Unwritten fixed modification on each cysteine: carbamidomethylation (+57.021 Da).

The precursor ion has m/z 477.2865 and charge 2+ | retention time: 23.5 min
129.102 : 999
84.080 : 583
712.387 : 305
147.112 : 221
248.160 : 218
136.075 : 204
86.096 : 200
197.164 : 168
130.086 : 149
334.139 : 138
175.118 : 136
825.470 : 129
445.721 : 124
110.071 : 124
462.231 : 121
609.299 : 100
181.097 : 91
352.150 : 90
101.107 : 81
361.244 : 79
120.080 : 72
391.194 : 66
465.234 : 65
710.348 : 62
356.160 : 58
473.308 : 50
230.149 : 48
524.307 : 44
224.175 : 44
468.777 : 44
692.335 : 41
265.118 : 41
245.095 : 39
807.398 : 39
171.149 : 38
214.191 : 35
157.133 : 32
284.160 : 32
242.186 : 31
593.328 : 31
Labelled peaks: {"84.080": "Imm-K-NH3", "86.096": "Imm-L/I", "101.107": "a1", "129.102": "y1-H2O", "130.086": "y1-NH3", "136.075": "Imm-Y", "147.112": "y1", "214.191": "a2", "224.175": "b2-H2O", "230.149": "y2-H2O", "242.186": "b2", "248.160": "y2", "334.139": "internal STY-H2O", "352.150": "internal STY", "361.244": "y3", "465.234": "internal ISTY", "468.777": "precursor-NH3++", "524.307": "y4", "593.328": "b5", "712.387": "y6", "825.470": "y7"}
Likeliest peptide: KISTYITK - confident, 99%
Modified residues: none | Monoisotopic mass: 952.5593 Da | Mass error: -0.9 ppm | Cleavages seen: 6 of 7 | Neutral mass: 952.558 Da

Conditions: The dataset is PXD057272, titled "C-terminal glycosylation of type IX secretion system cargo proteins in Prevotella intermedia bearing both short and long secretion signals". Species sampled: Prevotella intermedia ATCC 25611 = DSM 20706. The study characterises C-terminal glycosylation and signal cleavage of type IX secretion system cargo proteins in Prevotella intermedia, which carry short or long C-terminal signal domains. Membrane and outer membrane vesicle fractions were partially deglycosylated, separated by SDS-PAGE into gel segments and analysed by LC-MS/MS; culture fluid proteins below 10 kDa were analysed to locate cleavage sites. Conditions of this sample: strain: ATCC 25611; medium: brain-heart infusion and tryptic soy broth with hemin, vitamin K and cysteine; time: 24 h growth. Digestion: trypsin. Mass spectrometer used: Orbitrap Fusion Lumos.